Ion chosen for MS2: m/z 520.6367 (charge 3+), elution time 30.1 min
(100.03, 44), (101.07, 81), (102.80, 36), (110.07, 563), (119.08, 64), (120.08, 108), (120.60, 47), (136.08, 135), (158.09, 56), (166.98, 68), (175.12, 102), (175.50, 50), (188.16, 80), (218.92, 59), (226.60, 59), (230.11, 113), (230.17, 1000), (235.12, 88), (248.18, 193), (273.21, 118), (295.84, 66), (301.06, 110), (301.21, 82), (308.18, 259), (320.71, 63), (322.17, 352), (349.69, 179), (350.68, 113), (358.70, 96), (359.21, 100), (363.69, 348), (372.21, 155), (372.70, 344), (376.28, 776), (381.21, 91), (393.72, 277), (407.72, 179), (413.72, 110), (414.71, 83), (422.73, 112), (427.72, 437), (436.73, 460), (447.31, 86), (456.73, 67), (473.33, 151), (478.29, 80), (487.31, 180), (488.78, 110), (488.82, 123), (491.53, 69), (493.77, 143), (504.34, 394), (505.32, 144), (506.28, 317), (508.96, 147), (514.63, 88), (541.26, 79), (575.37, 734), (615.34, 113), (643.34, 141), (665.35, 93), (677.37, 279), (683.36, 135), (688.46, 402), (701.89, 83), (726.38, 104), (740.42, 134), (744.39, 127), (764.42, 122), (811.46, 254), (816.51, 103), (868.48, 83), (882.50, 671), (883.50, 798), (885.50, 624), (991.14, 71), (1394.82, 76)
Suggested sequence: [TMT6plex]-EFHTQLAQK[TMT6plex]
Reliability: confident, 99%
Chemical formula: C65[13C]8H116N16[15N]2O19; Error: +0.6 ppm; Share of listed intensity explained: 49%; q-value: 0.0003; Observed mass: 1558.888 Da; Residues the ladder does not order: none
Marked peaks: 376.28 [y1], 504.34 [y2], 575.37 [y3], 688.46 [y4], 816.51 [y5], 359.21 [b1], 506.28 [b2], 643.34 [b3], 322.17 [b3++], 744.39 [b4], 372.70 [b4++], 436.73 [b5++], 487.31 [y2-NH3], 726.38 [b4-H2O], 363.69 [b4-H2O++], 427.72 [b5-H2O++], 478.29 [a2], 615.34 [a3], 514.63 [parent-H2O+++], 230.11 [internal TQ], 101.07 [imm(Q)], 110.07 [imm(H)], 120.08 [imm(F)], 230.17 [cleaved tag]

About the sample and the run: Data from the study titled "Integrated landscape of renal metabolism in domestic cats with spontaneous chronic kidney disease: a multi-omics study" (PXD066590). The biological source of the sample is Felis catus. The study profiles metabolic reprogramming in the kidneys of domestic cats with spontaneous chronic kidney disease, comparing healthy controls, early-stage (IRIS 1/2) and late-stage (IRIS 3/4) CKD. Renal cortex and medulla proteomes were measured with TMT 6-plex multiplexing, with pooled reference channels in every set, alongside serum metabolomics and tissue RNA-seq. Conditions of this sample: material: kidney medulla. Digestion: trypsin. Acquisition instrument: Orbitrap Fusion Lumos.